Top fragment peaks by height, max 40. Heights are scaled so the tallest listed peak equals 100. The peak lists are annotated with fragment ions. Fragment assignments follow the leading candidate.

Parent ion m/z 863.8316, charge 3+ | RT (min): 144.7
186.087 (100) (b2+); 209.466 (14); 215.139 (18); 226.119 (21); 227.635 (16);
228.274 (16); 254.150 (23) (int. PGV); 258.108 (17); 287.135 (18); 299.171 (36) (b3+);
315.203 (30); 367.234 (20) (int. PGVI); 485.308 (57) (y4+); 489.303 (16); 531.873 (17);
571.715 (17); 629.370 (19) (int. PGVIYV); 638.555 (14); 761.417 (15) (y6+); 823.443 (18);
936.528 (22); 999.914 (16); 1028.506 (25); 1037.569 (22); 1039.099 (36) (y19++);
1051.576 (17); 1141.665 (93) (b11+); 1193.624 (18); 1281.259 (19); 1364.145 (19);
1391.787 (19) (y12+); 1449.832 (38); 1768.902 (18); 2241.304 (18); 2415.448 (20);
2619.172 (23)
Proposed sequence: GQLLTPGVIYVGHLPLGLFEPQLK
How sure: probable
Modifications: none; Calculated mass: 2588.4730 Da; Share of listed intensity explained: 45%; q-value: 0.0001; Protein match: Nucleolar protein interacting with the FHA domain of MKI67 (NIFK, A0A671WX31); Taxon: Sparus aurata; Neutral mass: 2588.473 Da; Residues whose order the peaks leave open: G1-Q2, L4-T5, P6-V11, H13-L18, F19-E20, P21-K24

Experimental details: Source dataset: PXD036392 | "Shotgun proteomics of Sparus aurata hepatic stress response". The sample material stems from Sparus aurata. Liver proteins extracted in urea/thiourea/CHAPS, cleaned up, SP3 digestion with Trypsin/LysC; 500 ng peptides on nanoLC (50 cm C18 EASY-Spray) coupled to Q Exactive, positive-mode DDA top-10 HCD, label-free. Recorded for this sample: material: liver; trial: net handling; time: 45 days. Protease for the digest: trypsin. Source instrument: Q Exactive.